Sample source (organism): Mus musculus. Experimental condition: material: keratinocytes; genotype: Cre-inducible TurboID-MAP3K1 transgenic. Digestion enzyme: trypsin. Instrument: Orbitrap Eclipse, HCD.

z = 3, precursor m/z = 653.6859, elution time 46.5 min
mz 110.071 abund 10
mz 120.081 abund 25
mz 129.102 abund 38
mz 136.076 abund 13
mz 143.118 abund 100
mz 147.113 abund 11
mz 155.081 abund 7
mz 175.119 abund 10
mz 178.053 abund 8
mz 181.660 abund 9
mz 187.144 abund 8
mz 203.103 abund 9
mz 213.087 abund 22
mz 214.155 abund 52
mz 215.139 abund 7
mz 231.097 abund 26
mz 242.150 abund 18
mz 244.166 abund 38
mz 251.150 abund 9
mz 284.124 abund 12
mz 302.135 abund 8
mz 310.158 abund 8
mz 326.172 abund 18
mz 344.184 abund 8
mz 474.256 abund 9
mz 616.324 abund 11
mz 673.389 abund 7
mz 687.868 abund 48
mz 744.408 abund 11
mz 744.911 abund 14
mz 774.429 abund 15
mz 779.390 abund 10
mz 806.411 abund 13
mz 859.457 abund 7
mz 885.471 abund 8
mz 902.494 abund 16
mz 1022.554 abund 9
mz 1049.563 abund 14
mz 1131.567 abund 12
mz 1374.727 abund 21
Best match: [Carbamidomethyl]-LATELPDLFQTAKTEPK [moderate, 65%]
Marked peaks:
143.118,a(1)
214.155,a(2)
687.868,y(12)^2
244.166,y(2)
129.102,y(1)-H2O
231.097,int(TE)
120.081,immonium F
213.087,int(PD)
1374.727,y(12)
326.172,int(LPD)
242.150,b(2)
902.494,y(8)
774.429,y(7)
1049.563,y(9)
744.911,y(13)^2 isotope
284.124,int(ATE-H2O)
147.113,y(1)
744.408,y(13)^2
779.390,b(7)-H2O
474.256,y(4)
203.103,int(TE-CO)
885.471,y(8)-NH3
344.184,int(TEL)
302.135,int(ATE)
673.389,y(6)
859.457,y(15)^2